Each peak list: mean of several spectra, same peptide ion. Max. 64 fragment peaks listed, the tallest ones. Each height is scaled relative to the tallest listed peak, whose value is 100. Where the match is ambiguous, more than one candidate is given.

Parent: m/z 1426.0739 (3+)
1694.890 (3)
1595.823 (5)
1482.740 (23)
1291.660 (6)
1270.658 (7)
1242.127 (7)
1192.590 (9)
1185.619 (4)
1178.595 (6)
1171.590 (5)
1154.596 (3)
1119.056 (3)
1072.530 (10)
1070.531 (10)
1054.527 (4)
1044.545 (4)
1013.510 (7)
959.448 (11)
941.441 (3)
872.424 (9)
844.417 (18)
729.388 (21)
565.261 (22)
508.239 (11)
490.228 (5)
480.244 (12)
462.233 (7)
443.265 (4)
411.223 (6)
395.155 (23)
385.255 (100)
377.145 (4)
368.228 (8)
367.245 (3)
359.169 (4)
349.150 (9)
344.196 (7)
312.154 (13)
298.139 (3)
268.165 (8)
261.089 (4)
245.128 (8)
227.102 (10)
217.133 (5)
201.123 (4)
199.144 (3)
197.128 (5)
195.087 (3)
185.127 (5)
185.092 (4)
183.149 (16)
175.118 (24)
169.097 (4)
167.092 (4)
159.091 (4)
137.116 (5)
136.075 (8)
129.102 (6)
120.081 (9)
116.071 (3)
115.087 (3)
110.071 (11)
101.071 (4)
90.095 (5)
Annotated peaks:
175.118	y1+ +R
385.255	y3+ +PL
729.388	y7+
844.417	y8+ +D
1171.590	y11+ +VID
1270.658	y12+ +V
1482.740	y14+ +PD
1595.823	y15+ +L
1694.890	y16+ +V
395.155	b4+
508.239	b5+ +L
565.261	b6+ +G
872.424	b9+ +LGH
959.448	b10+ +S
1072.530	b11+ +I
1185.619	b12+ +L
1013.510	b20++
1070.531	b21++ +N
1119.056	b22++ +P
1192.590	b23++ +F
1242.127	b24++ +V
1291.660	b25++ +V
367.245	y3-H2O+
368.228	y3-NH3+
377.145	b4-H2O+
490.228	b5-H2O+
941.441	b10-H2O+
1054.527	b11-H2O+
480.244	a5+
1044.545	a11+
167.092	internal GH-CO
169.097	internal PA
185.127	internal AI
195.087	internal GH
199.144	internal VV
201.123	internal SI
217.133	internal PF-CO
227.102	internal EP
245.128	internal PF
268.165	internal PLG
312.154	internal PDV
344.196	internal PFV
359.169	internal NPF
411.223	internal PDVV
443.265	internal PFVV
110.071	immonium H
120.081	immonium F
Match: Q[-17.0265]GEPLGLGHSILC[+57.0215]ARPAIGDNPFVVVLPDVVIDDASADPLR, very strong, 99%
Mods: cyclisation to pyroglutamate on Q1 and carbamidomethylation on C13 | Explained intensity: 84% | Cleavages seen: 21 of 40 | Source protein: UTP--glucose-1-phosphate uridylyltransferase (galF, P0AAB6) | Protein positions: 104-144 | Species: Escherichia coli | Order taken from the database: Q1-P4, L7-H9, C13-D20, P28-D29, V31-D33, A35-D38, P39-L40

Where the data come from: Organism(s): Escherichia coli. Dissociation method: HCD.